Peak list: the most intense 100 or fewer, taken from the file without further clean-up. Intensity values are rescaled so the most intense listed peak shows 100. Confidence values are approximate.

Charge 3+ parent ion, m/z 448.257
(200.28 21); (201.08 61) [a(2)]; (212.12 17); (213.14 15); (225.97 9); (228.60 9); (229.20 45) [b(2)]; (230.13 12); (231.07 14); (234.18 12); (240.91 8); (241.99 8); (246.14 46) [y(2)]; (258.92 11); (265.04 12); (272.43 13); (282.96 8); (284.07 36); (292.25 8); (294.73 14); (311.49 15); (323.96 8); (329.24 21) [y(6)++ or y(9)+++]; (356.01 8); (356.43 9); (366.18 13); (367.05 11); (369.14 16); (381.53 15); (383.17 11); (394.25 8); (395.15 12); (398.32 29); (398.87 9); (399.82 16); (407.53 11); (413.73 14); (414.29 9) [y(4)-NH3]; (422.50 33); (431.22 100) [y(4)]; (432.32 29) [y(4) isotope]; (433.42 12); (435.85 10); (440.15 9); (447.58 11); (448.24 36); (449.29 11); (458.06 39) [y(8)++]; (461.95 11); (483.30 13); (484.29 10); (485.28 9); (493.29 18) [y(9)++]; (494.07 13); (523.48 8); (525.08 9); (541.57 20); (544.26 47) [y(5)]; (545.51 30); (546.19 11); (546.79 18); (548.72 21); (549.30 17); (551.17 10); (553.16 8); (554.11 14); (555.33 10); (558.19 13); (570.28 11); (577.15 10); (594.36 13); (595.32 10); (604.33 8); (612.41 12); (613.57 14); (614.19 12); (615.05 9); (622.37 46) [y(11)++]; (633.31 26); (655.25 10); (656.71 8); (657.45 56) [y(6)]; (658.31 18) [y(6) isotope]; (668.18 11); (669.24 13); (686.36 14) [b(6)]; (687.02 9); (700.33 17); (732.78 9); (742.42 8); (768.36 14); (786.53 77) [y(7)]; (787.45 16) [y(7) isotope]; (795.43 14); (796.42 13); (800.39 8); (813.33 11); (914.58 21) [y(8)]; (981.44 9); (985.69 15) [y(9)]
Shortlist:
#1 VEEAKELIGQVK: confident
Modified residues: none
Calculated mass: 1341.7504 Da
Cleavages seen: 9 of 11
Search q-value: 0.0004
Neutral mass: 1341.749 Da

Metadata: Sample organism: Arabidopsis thaliana. Experimental condition: genotype: DCS6 overexpression (YFP tag); treatment: immunoprecipitation bait DCS6 (YFP tag). The proteins had been digested by trypsin. For these measurements the instrument was Orbitrap Fusion and fragmentation was done by HCD. Fragments were measured at unit resolution, so match them within 0.5 m/z.